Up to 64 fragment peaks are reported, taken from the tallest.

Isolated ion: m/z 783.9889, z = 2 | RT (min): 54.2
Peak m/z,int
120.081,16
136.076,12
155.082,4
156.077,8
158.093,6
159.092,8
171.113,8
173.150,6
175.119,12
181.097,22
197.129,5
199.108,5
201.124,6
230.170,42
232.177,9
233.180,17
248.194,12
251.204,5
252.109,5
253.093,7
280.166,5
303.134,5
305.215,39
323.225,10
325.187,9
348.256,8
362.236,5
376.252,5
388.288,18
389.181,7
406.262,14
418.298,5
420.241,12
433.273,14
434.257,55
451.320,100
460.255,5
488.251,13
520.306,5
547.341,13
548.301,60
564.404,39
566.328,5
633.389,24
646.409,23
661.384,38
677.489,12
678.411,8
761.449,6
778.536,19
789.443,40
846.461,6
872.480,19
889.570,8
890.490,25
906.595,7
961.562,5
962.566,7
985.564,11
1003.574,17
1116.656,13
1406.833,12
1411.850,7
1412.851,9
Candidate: [TMTpro]-ENIQTLLK[TMTpro] (99%)
Formula: C58[13C]14H125N13[15N]4O20
Share of listed intensity explained: 56%
Bonds covered: 7 of 7
Measured neutral mass: 1565.963 Da
Order not shown by the fragments: none
Annotated peaks:
| m/z | ion |
|---|---|
| 305.215 | intact tag |
| 406.262 | a1 |
| 434.257 | b1 |
| 451.320 | y1 |
| 520.306 | a2 |
| 548.301 | b2 |
| 564.404 | y2 |
| 633.389 | a3 |
| 661.384 | b3 |
| 677.489 | y3 |
| 761.449 | a4 |
| 778.536 | y4 |
| 789.443 | b4 |
| 872.480 | b5-H2O |
| 889.570 | y5-NH3 |
| 890.490 | b5 |
| 906.595 | y5 |
| 985.564 | b6-H2O |
| 1003.574 | b6 |
| 1116.656 | b7 |

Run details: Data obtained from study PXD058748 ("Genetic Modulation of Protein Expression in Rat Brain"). Sample organism: Rattus norvegicus. Proteins were proteolysed with trypsin. Measured on Orbitrap Fusion (HCD).